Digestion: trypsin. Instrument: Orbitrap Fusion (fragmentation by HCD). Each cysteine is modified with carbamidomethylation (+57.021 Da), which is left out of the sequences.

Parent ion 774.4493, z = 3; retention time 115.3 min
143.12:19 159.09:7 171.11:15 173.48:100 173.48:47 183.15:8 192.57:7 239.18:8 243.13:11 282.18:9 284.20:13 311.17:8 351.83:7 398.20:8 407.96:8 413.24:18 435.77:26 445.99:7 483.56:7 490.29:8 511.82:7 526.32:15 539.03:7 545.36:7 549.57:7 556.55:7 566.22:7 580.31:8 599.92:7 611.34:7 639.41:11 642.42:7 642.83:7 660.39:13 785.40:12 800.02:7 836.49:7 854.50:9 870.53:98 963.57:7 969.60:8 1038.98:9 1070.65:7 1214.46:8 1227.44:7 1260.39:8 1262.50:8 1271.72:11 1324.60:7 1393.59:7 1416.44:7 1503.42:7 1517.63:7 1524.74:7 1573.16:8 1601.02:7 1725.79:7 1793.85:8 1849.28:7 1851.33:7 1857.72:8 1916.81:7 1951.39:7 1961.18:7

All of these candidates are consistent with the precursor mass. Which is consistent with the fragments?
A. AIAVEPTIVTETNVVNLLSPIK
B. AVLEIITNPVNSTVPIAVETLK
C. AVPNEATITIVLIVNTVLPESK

AVLEIITNPVNSTVPIAVETLK, option B. The counts of b and y ions that match are 0 for A, 13 for B and 2 for C.

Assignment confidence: 0.99
Peak assignments: 870.53 y8; 435.77 y8²⁺; 143.12 a2; 413.24 b4; 171.11 b2; 526.32 b5; 284.20 b3; 660.39 y6; 1271.72 y12; 639.41 b6; 854.50 b8; 282.18 int(PIA); 490.29 y4; 969.60 y9; 398.20 int(PVNS); 311.17 int(NPV); 1070.65 y10; 836.49 b8-H2O; 611.34 int(PIAVET)